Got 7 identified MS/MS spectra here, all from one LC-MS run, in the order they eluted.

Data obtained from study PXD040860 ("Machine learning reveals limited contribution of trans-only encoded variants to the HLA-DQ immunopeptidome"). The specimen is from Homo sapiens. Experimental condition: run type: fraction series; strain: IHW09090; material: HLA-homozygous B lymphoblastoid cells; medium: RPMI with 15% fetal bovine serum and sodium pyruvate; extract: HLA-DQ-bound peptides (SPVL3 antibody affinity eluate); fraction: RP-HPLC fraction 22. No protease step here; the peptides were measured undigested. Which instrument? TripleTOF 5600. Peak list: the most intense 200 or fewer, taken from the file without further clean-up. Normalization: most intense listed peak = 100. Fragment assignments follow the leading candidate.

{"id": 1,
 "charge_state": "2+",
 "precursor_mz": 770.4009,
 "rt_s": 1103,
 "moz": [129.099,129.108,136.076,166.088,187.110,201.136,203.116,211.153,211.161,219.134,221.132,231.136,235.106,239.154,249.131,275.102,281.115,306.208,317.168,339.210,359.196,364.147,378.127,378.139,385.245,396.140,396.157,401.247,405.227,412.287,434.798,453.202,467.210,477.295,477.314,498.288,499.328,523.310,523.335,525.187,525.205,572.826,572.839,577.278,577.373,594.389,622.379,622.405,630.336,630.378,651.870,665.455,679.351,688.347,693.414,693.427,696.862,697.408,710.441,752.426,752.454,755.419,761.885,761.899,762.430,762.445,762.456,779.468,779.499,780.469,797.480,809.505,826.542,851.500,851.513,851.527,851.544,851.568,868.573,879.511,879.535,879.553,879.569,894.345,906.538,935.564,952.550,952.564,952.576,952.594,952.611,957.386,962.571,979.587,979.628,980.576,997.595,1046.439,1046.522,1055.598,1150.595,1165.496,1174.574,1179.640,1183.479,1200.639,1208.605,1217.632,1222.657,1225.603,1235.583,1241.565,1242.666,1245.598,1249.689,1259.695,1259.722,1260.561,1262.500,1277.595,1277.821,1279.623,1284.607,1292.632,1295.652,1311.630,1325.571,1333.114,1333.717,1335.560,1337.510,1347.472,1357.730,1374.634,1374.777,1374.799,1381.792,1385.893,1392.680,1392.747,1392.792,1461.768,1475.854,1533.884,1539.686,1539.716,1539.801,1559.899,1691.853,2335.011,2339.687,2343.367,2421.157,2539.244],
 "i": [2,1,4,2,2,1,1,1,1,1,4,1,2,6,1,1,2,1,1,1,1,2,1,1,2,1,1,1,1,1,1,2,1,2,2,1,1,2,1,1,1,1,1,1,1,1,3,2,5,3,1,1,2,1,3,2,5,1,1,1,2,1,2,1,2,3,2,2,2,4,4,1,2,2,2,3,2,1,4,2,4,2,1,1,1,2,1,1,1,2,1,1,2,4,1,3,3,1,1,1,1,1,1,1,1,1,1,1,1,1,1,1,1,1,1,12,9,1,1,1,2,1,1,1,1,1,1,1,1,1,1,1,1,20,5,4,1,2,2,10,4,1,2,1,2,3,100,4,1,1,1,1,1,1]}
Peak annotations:
m/z 166.088: y1+
m/z 239.154: b2-NH3+
m/z 281.115: y2+
m/z 378.127: y3-H2O+
m/z 396.140: y3+
m/z 412.287: b3+
m/z 523.310: b5-NH3+
m/z 525.205: y4-H2O+
m/z 572.839: b11++
m/z 622.379: b6-NH3+
m/z 630.336: b12++
m/z 679.351: b13-NH3++
m/z 693.414: b7-NH3+
m/z 710.441: b7+
m/z 761.885: p-NH3++
m/z 779.468: b8-H2O+
m/z 797.480: b8+
m/z 879.511: b9-NH3+
m/z 979.587: b10-H2O+
m/z 980.576: b10-NH3+
m/z 997.595: b10+
m/z 1242.666: b12-NH3+
m/z 1259.695: b12+
m/z 1284.607: y12+
m/z 1539.801: p+
Best match: RVRGAVASVTFDDF (90%)
Elemental formula: C68H106N20O21 | Calculated monoisotopic mass: 1538.7841 Da | Observed mass: 1538.787 Da

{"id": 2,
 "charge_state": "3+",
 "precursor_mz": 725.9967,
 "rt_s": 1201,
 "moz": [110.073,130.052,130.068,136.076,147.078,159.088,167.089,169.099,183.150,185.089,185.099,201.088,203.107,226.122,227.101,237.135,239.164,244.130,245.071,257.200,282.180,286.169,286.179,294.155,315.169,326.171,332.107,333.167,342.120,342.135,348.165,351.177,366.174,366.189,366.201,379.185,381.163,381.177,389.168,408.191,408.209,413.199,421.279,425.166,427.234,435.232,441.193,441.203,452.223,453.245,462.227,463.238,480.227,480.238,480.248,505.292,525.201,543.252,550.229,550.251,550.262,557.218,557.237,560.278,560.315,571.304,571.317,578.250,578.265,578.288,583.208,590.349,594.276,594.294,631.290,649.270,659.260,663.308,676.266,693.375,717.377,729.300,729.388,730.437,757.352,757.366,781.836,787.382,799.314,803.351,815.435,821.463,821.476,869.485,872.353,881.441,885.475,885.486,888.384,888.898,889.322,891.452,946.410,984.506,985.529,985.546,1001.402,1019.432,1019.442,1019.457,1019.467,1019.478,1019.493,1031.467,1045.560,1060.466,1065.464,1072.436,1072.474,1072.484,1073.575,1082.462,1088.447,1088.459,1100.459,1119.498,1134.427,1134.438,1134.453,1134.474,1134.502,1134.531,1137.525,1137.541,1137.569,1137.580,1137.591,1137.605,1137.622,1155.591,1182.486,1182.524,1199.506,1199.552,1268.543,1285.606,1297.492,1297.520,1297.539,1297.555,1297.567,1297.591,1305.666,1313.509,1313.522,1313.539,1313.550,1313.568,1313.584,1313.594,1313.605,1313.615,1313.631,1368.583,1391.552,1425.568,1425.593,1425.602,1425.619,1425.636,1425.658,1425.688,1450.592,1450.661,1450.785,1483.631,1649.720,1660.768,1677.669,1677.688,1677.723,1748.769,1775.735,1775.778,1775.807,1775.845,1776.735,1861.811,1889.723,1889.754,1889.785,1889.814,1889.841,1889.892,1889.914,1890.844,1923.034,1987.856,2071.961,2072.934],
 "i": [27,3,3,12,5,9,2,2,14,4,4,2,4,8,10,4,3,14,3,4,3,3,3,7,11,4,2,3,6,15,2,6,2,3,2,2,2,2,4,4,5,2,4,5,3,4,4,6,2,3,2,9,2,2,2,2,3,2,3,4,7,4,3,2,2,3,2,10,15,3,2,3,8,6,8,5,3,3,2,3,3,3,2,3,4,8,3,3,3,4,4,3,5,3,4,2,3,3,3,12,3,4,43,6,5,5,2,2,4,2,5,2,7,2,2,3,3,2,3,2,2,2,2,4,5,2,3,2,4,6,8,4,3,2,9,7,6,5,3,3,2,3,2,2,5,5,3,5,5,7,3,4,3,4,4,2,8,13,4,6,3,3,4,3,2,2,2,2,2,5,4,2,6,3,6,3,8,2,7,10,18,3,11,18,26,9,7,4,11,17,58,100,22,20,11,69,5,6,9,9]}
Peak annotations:
m/z 110.073: immonium H
m/z 136.076: immonium Y
m/z 185.089: a2+
m/z 286.179: y3+
m/z 342.135: b3+
m/z 441.193: b4+
m/z 550.262: a5+
m/z 578.250: b5+
m/z 649.270: b11++
m/z 693.375: y7+
m/z 888.898: b15++
m/z 1019.442: b9+
m/z 1134.474: b10+
m/z 1297.539: b11+
m/z 1483.631: b12+
m/z 1677.688: b14+
m/z 1987.856: b17+
Best match: DPEVHPQSEDYWGHVNPIG (90%)
Elemental formula: C97H134N26O32 | Calculated monoisotopic mass: 2174.9657 Da | Observed mass: 2174.968 Da

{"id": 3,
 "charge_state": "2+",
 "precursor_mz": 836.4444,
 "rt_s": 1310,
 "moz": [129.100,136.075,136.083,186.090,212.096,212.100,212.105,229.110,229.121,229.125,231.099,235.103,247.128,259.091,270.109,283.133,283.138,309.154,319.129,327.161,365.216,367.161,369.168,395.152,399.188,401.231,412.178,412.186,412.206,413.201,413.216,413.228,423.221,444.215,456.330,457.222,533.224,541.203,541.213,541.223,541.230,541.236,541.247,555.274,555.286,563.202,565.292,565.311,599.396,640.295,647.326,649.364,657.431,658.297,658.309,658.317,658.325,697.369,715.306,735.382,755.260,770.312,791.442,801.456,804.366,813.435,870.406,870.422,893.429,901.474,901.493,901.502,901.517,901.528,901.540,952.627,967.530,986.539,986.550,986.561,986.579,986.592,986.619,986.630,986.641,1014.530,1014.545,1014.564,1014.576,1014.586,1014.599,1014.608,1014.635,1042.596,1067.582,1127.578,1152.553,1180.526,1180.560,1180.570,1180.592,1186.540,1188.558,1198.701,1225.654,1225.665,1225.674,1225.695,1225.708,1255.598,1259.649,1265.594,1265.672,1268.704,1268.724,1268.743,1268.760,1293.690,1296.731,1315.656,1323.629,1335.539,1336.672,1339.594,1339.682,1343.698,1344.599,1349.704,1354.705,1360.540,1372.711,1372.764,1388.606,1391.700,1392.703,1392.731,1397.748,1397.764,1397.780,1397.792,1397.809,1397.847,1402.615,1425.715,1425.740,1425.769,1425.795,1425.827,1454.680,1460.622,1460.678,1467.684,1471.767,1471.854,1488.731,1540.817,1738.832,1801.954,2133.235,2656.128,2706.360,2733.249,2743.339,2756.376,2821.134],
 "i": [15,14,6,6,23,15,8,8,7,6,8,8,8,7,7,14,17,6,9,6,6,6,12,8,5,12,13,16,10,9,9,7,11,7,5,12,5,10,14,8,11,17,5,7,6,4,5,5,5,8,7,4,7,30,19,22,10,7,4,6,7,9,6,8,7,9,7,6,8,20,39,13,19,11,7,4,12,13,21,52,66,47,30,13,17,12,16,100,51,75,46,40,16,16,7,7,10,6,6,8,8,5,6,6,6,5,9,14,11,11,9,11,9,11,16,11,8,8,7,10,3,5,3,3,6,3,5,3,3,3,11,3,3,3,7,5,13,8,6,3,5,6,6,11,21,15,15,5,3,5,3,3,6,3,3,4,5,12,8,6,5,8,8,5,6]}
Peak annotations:
m/z 229.121: y2-H2O+
m/z 247.128: y2+
m/z 640.295: y6-H2O+
m/z 658.309: y6+
m/z 901.493: b9+
m/z 986.579: a10+
m/z 1014.576: b10+
m/z 1188.558: y11+
m/z 1225.674: b12+
m/z 1268.724: a13+
m/z 1296.731: b13+
m/z 1354.705: y13-H2O+
m/z 1372.711: y13+
m/z 1397.764: a14+
m/z 1425.740: b14+
m/z 1471.767: y14+
Best match: SLVIARGTCIPNAEEV (90%)
Elemental formula: C71H122N20O24S | Calculated monoisotopic mass: 1670.8662 Da | Observed mass: 1670.874 Da

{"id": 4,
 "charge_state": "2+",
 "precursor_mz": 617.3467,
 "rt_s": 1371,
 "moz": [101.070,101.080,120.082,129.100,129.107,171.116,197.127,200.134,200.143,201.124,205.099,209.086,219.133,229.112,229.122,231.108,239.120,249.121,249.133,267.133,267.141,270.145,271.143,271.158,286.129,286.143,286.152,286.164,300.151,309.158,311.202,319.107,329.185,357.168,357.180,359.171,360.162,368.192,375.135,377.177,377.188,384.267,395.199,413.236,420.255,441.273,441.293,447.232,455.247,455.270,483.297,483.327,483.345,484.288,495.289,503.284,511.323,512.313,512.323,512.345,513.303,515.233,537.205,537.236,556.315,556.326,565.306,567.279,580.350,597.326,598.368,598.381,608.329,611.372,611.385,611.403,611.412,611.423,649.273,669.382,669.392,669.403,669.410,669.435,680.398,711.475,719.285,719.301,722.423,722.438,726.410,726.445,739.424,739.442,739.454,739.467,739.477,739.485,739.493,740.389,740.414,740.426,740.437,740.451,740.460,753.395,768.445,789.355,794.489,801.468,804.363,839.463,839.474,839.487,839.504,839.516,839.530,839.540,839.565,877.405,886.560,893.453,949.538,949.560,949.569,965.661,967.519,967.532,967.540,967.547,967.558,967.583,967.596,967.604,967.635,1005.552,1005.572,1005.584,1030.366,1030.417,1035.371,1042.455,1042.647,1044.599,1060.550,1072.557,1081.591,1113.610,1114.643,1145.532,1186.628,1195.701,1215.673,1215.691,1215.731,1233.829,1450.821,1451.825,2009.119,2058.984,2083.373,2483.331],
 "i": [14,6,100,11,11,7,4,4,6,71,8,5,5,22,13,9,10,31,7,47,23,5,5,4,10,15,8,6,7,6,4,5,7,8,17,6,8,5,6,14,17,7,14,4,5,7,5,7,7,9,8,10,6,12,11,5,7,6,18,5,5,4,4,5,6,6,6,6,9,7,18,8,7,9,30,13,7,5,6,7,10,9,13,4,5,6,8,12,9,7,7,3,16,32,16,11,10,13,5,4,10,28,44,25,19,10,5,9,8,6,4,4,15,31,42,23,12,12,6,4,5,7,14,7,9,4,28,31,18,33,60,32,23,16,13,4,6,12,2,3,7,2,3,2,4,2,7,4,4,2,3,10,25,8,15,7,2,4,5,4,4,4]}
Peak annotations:
m/z 120.082: immonium F
m/z 201.124: a2+
m/z 229.122: b2+
m/z 249.121: y2-H2O+
m/z 267.133: y2+
m/z 286.143: b3+
m/z 329.185: a4+
m/z 357.180: b4+
m/z 377.177: y3-H2O+
m/z 384.267: int(AKIA)
m/z 395.199: y3+
m/z 420.255: b9++
m/z 484.288: b10++
m/z 565.306: y5+
m/z 580.350: b6-H2O+
m/z 598.368: b6+
m/z 608.329: p-H2O++
m/z 669.392: b7+
m/z 722.423: b8-H2O+
m/z 740.426: b8+
m/z 839.504: b9+
m/z 949.538: b10-H2O+
m/z 967.558: b10+
m/z 1005.584: y10+
m/z 1114.643: b11+
Best match: DIGAKIAAVQFT (99%)
Elemental formula: C56H92N14O17 | Calculated monoisotopic mass: 1232.6765 Da | Observed mass: 1232.679 Da

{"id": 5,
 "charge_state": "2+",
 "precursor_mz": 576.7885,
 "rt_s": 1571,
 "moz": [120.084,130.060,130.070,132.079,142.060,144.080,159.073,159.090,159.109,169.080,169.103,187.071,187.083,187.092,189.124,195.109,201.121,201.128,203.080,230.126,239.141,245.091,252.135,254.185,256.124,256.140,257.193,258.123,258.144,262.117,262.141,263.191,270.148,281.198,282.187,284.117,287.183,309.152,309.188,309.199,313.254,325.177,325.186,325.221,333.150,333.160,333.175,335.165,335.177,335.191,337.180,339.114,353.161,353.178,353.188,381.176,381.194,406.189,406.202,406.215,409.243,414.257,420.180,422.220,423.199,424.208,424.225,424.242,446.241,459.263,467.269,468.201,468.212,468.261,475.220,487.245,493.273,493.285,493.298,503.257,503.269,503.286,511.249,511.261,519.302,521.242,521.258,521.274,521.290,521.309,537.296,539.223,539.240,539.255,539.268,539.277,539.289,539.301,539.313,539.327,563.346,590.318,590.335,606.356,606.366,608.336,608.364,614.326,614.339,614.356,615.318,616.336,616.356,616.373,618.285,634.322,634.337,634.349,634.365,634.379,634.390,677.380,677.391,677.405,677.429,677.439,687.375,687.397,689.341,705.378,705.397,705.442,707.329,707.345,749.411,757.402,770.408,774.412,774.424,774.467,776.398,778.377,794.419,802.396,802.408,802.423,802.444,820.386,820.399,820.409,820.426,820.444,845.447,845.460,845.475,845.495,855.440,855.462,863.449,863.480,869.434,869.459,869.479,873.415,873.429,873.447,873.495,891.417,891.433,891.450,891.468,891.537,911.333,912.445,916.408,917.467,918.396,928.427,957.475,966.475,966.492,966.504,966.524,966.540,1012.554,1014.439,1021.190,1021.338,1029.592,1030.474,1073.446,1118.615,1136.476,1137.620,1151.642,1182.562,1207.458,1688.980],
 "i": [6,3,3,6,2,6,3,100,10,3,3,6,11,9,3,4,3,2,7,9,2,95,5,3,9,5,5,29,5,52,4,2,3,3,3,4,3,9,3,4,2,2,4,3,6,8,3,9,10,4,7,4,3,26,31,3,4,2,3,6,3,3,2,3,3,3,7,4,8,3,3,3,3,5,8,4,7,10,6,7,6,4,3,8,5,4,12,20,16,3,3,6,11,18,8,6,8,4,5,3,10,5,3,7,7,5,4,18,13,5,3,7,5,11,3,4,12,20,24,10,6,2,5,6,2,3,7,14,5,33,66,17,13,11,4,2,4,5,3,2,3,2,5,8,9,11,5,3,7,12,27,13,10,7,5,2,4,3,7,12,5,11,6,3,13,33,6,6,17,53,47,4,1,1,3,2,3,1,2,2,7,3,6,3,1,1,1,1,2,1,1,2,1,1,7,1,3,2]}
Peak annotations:
m/z 159.073: a2+
m/z 159.090: immonium W
m/z 187.071: b2+
m/z 252.135: int(PPG)
m/z 256.124: a3+
m/z 262.117: y2+
m/z 284.117: b3+
m/z 333.160: y3+
m/z 353.178: a4+
m/z 381.176: b4+
m/z 420.180: b5-H2O+
m/z 446.241: y4+
m/z 511.249: a6+
m/z 521.242: b6-H2O+
m/z 537.296: int(PGTPAI)
m/z 539.240: b6+
m/z 614.326: y6+
m/z 618.285: b7-H2O+
m/z 707.329: b8+
m/z 802.408: b9-H2O+
m/z 820.426: b9+
m/z 869.459: y9+
m/z 873.447: b10-H2O+
m/z 891.450: b10+
m/z 966.492: y10+
Best match: DAPPGTPAIAWG (99%)
Elemental formula: C53H77N13O16 | Calculated monoisotopic mass: 1151.5611 Da | Observed mass: 1151.562 Da

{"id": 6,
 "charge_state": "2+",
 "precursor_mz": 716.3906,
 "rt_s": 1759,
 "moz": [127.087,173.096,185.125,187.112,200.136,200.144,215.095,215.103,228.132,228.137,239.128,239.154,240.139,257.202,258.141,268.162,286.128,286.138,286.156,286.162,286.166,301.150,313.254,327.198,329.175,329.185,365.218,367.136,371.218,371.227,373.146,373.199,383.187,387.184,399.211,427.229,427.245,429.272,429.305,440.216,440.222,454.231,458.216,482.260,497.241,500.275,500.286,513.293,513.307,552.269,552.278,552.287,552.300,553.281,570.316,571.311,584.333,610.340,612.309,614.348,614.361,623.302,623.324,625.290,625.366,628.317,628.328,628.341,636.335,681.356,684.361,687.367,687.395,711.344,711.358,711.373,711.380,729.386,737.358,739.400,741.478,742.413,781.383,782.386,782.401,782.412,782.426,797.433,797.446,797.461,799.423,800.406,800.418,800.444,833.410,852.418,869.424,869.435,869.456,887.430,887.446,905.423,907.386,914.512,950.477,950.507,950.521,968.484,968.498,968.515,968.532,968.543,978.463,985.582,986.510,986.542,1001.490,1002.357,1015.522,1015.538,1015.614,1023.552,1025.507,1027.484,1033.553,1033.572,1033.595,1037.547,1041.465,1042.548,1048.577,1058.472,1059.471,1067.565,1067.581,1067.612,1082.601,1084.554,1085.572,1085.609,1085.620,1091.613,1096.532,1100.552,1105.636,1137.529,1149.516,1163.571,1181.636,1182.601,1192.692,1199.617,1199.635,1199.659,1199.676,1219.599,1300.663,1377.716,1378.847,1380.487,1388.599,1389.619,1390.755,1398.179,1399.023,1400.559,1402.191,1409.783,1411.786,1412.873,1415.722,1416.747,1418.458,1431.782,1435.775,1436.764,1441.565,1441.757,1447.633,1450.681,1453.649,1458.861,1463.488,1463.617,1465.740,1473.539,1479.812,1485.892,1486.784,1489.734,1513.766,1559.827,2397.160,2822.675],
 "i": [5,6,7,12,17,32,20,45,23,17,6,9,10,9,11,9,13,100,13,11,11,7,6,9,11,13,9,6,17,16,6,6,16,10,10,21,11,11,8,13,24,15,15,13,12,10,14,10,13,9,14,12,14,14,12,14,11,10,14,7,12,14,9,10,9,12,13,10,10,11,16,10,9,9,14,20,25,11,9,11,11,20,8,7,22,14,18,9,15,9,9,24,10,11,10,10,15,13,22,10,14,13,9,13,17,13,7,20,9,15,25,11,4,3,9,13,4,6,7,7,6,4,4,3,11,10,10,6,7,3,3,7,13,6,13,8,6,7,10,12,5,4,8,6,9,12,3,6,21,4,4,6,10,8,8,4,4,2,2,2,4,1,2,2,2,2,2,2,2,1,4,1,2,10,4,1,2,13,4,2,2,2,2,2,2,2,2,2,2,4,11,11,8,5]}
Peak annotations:
m/z 215.103: b2+
m/z 258.141: a3+
m/z 286.138: b3+
m/z 301.150: int(AGTA)
m/z 329.185: y3-H2O+
m/z 482.260: b5-H2O+
m/z 500.275: b5+
m/z 571.311: b6+
m/z 614.361: y6-H2O+
m/z 628.328: b7+
m/z 711.373: b8-H2O+
m/z 729.386: b8+
m/z 782.401: b9-H2O+
m/z 800.418: b9+
m/z 869.435: b10-H2O+
m/z 887.446: b10+
m/z 914.512: y10-H2O+
m/z 968.515: b11-H2O+
m/z 986.510: b11+
m/z 1015.538: y11-H2O+
m/z 1033.553: y11+
m/z 1067.581: b12-H2O+
m/z 1085.572: b12+
m/z 1181.636: b13-H2O+
m/z 1182.601: b13-NH3+
m/z 1199.635: b13+
m/z 1199.659: y13-H2O+
Best match: VDAITAGTASVVNLT (99%)
Elemental formula: C61H106N16O23 | Calculated monoisotopic mass: 1430.7617 Da | Observed mass: 1430.767 Da

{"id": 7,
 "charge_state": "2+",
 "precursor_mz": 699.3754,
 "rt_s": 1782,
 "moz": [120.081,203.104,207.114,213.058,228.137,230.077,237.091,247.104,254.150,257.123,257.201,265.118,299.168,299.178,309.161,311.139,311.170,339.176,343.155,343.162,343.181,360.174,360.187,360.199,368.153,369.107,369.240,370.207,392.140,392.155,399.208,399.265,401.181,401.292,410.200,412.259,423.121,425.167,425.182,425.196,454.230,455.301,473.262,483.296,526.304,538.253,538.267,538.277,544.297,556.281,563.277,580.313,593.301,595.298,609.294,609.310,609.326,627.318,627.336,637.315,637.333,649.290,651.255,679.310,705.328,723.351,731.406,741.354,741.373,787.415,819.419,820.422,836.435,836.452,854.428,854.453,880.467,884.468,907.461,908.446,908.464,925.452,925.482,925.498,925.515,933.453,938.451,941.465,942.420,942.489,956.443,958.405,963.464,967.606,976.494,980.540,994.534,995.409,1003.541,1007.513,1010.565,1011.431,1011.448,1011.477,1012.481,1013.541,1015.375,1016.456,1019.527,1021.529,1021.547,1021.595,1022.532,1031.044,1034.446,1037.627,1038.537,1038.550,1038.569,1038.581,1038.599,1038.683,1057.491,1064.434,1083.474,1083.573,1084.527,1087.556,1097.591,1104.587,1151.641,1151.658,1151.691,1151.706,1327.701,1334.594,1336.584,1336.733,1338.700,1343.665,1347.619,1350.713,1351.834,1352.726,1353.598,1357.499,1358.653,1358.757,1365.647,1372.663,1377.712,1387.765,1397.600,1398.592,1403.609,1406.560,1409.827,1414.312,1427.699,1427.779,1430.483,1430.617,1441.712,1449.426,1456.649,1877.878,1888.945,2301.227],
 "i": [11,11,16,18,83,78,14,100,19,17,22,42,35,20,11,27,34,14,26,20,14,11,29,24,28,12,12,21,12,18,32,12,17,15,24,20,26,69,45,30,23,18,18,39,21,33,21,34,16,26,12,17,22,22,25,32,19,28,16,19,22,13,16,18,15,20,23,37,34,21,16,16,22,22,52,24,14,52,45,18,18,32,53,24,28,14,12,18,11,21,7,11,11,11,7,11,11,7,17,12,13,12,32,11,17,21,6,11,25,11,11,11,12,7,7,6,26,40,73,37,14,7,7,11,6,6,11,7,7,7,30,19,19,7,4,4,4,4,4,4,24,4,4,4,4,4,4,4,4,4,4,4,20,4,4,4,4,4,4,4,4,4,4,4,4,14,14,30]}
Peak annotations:
m/z 230.077: y2-NH3+
m/z 247.104: y2+
m/z 257.123: int(AQG)
m/z 311.139: b3-H2O+
m/z 343.162: y3-NH3+
m/z 360.187: y3+
m/z 368.153: b4-H2O+
m/z 370.207: int(ANIA)
m/z 412.259: int(LANI)
m/z 425.182: b5-H2O+
m/z 538.267: b6-H2O+
m/z 556.281: b6+
m/z 609.294: b7-H2O+
m/z 627.318: b7+
m/z 723.351: b8-H2O+
m/z 741.354: b8+
m/z 836.435: b9-H2O+
m/z 854.428: b9+
m/z 907.461: b10-H2O+
m/z 908.446: b10-NH3+
m/z 908.464: b10-H2O+ iso1
m/z 925.482: b10+
m/z 1010.565: a11+
m/z 1021.529: b11-NH3+
m/z 1022.532: b11-NH3+ iso1
m/z 1038.550: b11+
m/z 1151.641: b12+
Best match: EAQGGLANIAILNN (99%)
Elemental formula: C59H100N18O21 | Calculated monoisotopic mass: 1396.7310 Da | Observed mass: 1396.736 Da